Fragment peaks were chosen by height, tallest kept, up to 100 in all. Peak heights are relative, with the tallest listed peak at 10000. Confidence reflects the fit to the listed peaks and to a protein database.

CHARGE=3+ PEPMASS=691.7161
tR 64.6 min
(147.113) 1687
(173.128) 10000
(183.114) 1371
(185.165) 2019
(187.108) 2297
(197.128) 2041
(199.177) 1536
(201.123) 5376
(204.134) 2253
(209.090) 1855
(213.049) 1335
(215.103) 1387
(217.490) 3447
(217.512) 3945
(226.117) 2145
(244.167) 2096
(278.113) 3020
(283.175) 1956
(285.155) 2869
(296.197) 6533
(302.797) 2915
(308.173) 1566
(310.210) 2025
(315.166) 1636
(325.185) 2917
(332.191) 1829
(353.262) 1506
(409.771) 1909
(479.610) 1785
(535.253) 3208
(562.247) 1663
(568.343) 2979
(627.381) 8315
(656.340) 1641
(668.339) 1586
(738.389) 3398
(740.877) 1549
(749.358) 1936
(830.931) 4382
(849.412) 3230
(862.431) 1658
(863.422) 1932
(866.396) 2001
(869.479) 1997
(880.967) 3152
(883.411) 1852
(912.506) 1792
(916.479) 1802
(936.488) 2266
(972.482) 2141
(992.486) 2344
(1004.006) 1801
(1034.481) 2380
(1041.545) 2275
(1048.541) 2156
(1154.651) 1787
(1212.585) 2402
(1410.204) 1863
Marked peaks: y_1 +K = 147.113, y_2 +G = 204.134, y_3 +Q = 332.191, y_6 +PVV = 627.381, y_9 +AVD = 912.506, y_10 +E = 1041.545, y_11 +L = 1154.651, y_14++ +PSH = 738.389, y_16++ +AN = 830.931, b_2 +LS = 201.123, y_2-NH3 = 187.108, y_3-NH3 = 315.166, b_2-H2O = 183.114, b_3-H2O = 296.197, a_2 = 173.128, int(VAN) = 285.155
Match: LSLVANPSHLEAVDPVVQGK (firm)
PTMs: none
Calculated mass: 2072.1266 Da
Error: -0.1 ppm
Share of listed intensity explained: 39%
Cleavages seen: 10 of 19
Protein's organism: Mus musculus
Observed mass: 2072.126 Da
Termini: one end was not made by the enzyme
Order taken from the database: L1-S2, L3-V4, A5-N6, P7-H9, A12-D14, P15-V17

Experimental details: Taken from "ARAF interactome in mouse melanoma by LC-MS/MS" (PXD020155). Species: Mus musculus. Conditions of this sample: strain: NRAS-mutated mouse melanoma cells; material: cultured melanoma cells; medium: HAM F-12 with 10% fetal bovine serum; extract: anti-ARAF immunoprecipitation, on-bead tryptic digest. Digested with trypsin. Measured on Q Exactive HF-X (HCD).